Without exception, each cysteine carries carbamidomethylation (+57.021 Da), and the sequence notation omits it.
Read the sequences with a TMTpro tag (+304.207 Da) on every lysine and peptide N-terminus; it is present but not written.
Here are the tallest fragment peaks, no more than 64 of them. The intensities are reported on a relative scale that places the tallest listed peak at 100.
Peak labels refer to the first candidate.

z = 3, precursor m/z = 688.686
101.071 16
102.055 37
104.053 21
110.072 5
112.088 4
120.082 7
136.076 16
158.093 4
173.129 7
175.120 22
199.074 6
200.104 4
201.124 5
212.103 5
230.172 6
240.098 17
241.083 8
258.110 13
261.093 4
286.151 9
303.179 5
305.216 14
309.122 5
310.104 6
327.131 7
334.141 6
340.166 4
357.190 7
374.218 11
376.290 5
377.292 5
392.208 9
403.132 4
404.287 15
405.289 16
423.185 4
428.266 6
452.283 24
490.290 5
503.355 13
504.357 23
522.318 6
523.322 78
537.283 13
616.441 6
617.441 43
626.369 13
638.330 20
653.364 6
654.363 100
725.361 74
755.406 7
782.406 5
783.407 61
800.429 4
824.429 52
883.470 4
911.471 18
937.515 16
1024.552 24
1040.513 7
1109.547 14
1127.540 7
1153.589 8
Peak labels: 101.071 [immonium Q], 102.055 [immonium E], 104.053 [immonium M], 112.088 [immonium R-NH3], 120.082 [immonium F], 136.076 [immonium Y], 158.093 [y(1)-NH3], 173.129 [internal SL-CO], 175.120 [y(1)], 200.104 [internal AQ], 201.124 [internal SL], 240.098 [internal EQ-H2O], 258.110 [internal EQ], 261.093 [internal ME], 286.151 [y(2)-NH3], 303.179 [y(2)], 305.216 [intact tag], 357.190 [y(3)-NH3], 374.218 [y(3)], 452.283 [b(1)], 523.322 [b(2)], 537.283 [y(4)], 626.369 [a(3)], 638.330 [y(5)], 654.363 [b(3)], 725.361 [y(6)], 783.407 [b(4)], 824.429 [y(7)], 883.470 [a(5)], 911.471 [b(5)], 937.515 [y(8)], 1024.552 [y(9)], 1040.513 [b(6)], 1127.540 [b(7)], 1153.589 [y(10)]
Likeliest peptide: FAMEQESLVSTYAQR, probability 0.99
Formula: C84[13C]7H143N21[15N]2O29S | Calculated monoisotopic mass: 2063.0318 Da

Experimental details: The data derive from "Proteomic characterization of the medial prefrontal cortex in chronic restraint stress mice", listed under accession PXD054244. Organism(s): Mus musculus. Experimental condition: material: medial prefrontal cortex. Enzymatic digestion was performed using trypsin. The mass spectrometer used for acquisition was Orbitrap Fusion Lumos.